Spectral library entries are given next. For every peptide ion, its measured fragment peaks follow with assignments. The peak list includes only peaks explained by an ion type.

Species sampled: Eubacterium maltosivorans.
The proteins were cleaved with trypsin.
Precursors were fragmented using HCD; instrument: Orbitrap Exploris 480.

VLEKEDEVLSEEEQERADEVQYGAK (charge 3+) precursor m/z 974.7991
129.102 = 53 = y1-H2O
147.113 = 17 = y1
185.165 = 55 = a2
213.160 = 59 = b2
275.170 = 21 = y3
342.202 = 27 = b3
387.186 = 14 = internal-EKE
438.232 = 28 = y4
599.337 = 23 = b5
714.371 = 27 = b6
826.375 = 22 = y14²⁺
890.905 = 21 = y15²⁺
934.418 = 55 = y16²⁺
941.775 = 23 = y24³⁺
968.799 = 19 = precursor-H2O³⁺
969.116 = 24 = precursor-NH3³⁺
990.964 = 52 = y17²⁺
1040.492 = 32 = y18²⁺
1105.014 = 45 = y19²⁺
1162.521 = 99 = y20²⁺
1218.552 = 32 = y21-NH3²⁺
1227.053 = 100 = y21²⁺
1291.101 = 33 = y22²⁺
1355.623 = 23 = y23²⁺
1356.126 = 54 = y23²⁺ iso1
Match confidence: very high